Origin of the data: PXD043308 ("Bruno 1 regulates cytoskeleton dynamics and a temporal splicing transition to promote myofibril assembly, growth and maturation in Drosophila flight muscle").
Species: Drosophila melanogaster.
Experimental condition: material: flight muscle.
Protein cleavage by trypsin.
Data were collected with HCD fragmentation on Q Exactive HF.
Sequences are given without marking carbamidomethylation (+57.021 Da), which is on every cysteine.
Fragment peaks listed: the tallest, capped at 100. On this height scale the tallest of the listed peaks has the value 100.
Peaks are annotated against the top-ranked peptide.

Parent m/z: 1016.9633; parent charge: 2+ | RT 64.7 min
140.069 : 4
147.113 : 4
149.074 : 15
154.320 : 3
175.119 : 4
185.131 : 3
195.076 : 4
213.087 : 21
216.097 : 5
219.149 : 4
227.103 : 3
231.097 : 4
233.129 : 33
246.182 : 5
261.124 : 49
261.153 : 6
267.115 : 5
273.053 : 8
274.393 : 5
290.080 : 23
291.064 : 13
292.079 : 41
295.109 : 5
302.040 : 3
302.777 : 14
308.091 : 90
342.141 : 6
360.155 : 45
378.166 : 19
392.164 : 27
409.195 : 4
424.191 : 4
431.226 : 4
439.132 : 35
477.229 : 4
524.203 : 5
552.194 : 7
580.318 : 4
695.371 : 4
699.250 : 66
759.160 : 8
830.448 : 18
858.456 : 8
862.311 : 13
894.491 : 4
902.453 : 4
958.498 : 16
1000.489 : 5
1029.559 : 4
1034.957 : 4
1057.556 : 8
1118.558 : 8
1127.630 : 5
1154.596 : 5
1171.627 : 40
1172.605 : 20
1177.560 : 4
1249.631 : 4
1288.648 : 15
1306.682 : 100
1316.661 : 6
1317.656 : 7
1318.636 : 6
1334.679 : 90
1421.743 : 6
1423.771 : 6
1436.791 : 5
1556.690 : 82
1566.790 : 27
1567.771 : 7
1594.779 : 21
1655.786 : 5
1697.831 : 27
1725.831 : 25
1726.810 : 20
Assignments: {"308.091": "y2", "439.132": "y3", "699.250": "y5", "862.311": "y6", "1556.690": "y12", "231.097": "b2", "378.166": "b3", "477.229": "b4", "958.498": "b8", "1334.679": "b11", "1594.779": "b13", "1725.831": "b14", "290.080": "y2-H2O", "213.087": "b2-H2O", "360.155": "b3-H2O", "1154.596": "b10-NH3", "1316.661": "b11-H2O", "1317.656": "b11-NH3", "1306.682": "a11", "1566.790": "a13", "1697.831": "a14", "233.129": "internal YP-CO", "261.124": "internal YP", "267.115": "internal YM-CO", "292.079": "internal MC", "295.109": "internal YM", "392.164": "internal PYM", "552.194": "internal PYMC"}
Matches:
1. ETFVPLRDVNYPYMCE	secure, 99%
PTMs: only the fixed ones
Formula: C91H133N21O28S2
Calculated monoisotopic mass: 2031.9070 Da
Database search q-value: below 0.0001
Protein: Multifunctional fusion protein (P5CDh1, Q8T3P0)
Location: 559-574
Organism: Drosophila melanogaster
Order not fixed by the main ion series: E1-T2, P5-D8, V9-N10, P12-Y13, C15-E16